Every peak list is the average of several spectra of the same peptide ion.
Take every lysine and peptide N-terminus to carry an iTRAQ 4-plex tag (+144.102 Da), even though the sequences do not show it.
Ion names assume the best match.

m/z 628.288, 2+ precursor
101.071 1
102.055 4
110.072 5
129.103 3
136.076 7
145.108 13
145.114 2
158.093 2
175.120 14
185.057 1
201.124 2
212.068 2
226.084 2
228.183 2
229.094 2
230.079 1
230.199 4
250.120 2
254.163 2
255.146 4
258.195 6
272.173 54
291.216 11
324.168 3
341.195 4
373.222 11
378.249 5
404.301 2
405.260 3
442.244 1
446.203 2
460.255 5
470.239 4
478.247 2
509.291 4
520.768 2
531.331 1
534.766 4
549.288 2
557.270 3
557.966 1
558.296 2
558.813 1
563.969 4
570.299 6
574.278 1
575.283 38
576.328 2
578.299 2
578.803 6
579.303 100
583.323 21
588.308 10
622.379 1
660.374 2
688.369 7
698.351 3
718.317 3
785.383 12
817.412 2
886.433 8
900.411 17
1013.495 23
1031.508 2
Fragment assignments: {"imm E": 102.055, "whole tag": 145.108, "y(1)-NH3": 158.093, "y(1)": 175.120, "a(1)": 230.199, "y(2)-H2O": 254.163, "y(2)-NH3": 255.146, "b(1)": 258.195, "y(2)": 272.173, "y(3)-H3PO4": 341.195, "b(2)": 373.222, "b(3)-H2O": 442.244, "b(3)": 460.255, "y(4)-H3PO4": 470.239, "b(4)-H2O": 557.270, "b(4)": 575.283, "prec-H3PO4++": 579.303, "y(5)-H3PO4": 583.323, "a(5)": 660.374, "b(5)": 688.369, "y(6)-H3PO4": 698.351, "y(7)-H3PO4": 785.383, "b(6)": 817.412, "b(7)-H3PO4": 886.433, "y(8)-H3PO4": 900.411}
Interpretation: LDSDIES(ph)PR
Match probability: 99%
Also possible: none
Mods: phosphorylation on S7; Chemical formula: C46[13C]3H83N13[15N]O22P; Theoretical neutral mass: 1254.5615 Da; Explained intensity: 71%; Bond coverage: 8 of 8

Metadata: The biological source of the sample is Plasmodium falciparum. Fragment ions were generated by HCD.